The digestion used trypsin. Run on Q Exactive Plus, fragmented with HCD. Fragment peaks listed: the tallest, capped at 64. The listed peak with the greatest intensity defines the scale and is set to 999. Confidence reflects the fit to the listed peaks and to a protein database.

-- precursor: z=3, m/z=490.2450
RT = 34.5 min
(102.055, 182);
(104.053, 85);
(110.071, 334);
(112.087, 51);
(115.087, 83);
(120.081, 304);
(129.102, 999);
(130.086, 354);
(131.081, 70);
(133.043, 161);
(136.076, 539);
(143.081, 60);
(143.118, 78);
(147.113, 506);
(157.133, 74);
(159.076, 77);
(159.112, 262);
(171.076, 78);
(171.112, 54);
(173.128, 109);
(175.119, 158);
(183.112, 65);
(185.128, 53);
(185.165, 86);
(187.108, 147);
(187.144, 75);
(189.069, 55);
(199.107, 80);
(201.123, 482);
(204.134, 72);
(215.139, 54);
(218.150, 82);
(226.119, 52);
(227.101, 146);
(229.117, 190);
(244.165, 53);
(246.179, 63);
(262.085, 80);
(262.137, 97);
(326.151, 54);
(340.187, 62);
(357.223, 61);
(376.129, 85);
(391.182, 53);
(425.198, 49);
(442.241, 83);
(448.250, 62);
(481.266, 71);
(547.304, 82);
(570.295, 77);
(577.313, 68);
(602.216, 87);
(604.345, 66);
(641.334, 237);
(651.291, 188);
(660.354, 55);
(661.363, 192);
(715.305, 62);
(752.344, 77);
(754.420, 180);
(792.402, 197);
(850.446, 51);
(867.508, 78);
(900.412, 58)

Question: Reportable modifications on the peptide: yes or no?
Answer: Yes, namely carbamidomethylation on C1.

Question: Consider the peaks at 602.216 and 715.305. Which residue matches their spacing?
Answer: Gap: 113.089 | Match: leucine or isoleucine (L/I) | Residue mass: 113.084

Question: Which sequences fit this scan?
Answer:
1. C[Carbamidomethyl]TNPEIIAQHSAK, 99%

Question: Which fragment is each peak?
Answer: 129.10: y1-H2O | 147.11: y1 | 201.12: y2-NH3 | 130.09: y1-NH3 | 110.07: immonium H | 641.33: y6 | 102.06: immonium E | 754.42: y7 | 133.04: a1 | 602.22: b5 | 376.13: b3 | 442.24: y4 | 218.15: y2 | 547.30: y10++ | 262.09: b2 | 867.51: y8 | 570.30: y5 | 340.19: PEI internal | 715.31: b6

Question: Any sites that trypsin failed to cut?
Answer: No.

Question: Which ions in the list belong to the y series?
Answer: y1, y2, y4, y5, y6, y7, y8 and y10.